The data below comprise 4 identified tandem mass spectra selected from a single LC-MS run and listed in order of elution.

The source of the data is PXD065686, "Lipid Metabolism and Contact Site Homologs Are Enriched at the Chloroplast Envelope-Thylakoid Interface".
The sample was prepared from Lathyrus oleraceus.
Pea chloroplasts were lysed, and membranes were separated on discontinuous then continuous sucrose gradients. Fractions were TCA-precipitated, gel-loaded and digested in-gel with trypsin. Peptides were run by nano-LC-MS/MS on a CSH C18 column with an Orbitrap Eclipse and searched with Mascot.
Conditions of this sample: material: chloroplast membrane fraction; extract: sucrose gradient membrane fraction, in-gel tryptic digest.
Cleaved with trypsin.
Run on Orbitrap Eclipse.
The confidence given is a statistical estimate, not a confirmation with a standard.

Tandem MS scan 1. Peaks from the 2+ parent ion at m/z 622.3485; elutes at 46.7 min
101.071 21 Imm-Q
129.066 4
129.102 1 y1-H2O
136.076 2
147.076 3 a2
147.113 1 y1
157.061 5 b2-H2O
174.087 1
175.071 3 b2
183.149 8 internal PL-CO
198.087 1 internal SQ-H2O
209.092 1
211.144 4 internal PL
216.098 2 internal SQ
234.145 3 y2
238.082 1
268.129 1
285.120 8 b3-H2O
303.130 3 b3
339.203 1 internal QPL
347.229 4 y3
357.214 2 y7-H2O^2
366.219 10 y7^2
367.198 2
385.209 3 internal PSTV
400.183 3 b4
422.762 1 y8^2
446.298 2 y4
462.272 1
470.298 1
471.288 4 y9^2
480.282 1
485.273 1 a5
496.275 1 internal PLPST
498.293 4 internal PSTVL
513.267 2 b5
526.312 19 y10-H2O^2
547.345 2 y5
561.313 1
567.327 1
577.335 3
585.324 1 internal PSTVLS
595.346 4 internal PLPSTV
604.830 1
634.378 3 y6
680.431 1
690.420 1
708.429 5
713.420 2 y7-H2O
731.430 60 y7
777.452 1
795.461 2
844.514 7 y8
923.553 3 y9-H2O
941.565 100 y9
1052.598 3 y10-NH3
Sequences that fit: {"SSQPLPSTVLSK": "near certain"}
Modified residues: none
Backbone bonds with an ion: 10 of 11
From protein: Rieske domain-containing protein (KIW84_074573, A0A9D4VT61)

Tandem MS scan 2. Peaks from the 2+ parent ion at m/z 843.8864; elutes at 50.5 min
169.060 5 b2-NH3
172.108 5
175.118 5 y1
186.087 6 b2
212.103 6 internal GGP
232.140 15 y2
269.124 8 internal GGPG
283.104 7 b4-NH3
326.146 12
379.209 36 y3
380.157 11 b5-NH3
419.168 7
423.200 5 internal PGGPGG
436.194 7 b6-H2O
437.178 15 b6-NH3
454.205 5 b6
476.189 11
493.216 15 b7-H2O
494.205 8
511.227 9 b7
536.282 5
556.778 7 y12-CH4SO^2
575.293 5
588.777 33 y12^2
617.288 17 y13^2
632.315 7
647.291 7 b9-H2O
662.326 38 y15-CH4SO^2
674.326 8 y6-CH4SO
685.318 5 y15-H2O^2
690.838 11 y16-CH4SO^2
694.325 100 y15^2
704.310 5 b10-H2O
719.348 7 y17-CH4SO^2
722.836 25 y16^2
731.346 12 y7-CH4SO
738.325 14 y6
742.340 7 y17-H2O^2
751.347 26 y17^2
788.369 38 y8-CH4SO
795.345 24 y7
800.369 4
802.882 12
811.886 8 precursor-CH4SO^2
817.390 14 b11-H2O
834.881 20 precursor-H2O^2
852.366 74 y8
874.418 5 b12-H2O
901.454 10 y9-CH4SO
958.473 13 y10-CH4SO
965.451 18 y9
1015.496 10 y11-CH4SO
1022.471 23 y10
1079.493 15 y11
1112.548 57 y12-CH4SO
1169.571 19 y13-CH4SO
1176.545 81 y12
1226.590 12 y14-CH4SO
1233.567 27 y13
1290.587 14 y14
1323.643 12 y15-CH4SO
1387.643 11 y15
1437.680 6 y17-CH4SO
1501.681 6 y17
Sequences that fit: {"GQGGPGGPGGLGGPM[Oxidation]DFGR": "very likely", "QGGGPGGPGGLGGPM[Oxidation]DFGR": "long shot"}
The peaks leave doubt about the order of one residue pair.
Modified residues: oxidation on M15
Backbone bonds with an ion: 15 of 18
From protein: AAA+ ATPase domain-containing protein (KIW84_050337, A0A9D5A987)

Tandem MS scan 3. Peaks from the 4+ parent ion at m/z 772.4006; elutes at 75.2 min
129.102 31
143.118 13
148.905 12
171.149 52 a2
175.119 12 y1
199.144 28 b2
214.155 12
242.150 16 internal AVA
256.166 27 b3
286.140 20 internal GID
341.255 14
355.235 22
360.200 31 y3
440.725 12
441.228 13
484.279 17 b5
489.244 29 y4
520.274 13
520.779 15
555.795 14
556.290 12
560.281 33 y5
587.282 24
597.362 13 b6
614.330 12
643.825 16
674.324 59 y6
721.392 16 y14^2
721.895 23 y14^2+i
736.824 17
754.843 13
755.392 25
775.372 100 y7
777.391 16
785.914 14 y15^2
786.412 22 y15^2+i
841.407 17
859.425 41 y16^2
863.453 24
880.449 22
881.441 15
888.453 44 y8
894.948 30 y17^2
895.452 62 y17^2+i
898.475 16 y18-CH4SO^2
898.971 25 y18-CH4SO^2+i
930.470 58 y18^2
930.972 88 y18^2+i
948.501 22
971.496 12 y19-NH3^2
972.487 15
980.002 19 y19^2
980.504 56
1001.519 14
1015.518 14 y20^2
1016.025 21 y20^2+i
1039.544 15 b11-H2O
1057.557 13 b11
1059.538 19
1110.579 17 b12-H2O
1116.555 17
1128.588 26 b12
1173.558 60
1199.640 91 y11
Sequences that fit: {"VVGIDLGTTNSAVAAM[Oxidation]EGGKPTIITNAEGQR": "near certain"}
Modified residues: oxidation on M16
Backbone bonds with an ion: 19 of 30

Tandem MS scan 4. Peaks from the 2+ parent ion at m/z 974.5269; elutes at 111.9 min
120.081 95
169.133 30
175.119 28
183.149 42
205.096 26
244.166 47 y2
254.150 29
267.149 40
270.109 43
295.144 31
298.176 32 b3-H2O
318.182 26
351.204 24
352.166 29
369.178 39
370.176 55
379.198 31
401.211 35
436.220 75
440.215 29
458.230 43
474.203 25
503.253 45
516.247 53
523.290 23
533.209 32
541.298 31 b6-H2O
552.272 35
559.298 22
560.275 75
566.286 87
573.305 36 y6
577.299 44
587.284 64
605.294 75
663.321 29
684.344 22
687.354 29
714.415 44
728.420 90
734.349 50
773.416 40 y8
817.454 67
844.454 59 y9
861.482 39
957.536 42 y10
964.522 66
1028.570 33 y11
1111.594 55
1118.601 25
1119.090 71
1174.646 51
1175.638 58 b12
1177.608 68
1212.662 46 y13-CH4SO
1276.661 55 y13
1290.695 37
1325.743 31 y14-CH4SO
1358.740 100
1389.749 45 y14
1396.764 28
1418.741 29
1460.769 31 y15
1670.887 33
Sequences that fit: {"TTLTAALTM[Oxidation]ALASLGNSAPK": "very likely"}
Modified residues: oxidation on M9
Backbone bonds with an ion: 9 of 19
From protein: Elongation factor Tu (KIW84_053455, A0A9D4WT90)
Likely also present: EAPVGFTPPELDPNTPSPIFGGSTGGLLR, charge 3, m/z 975.17; its peaks: 175.119 -> y1, 817.454 -> y9, 964.522 -> y10, 1358.740 -> y14, 1670.887 -> y17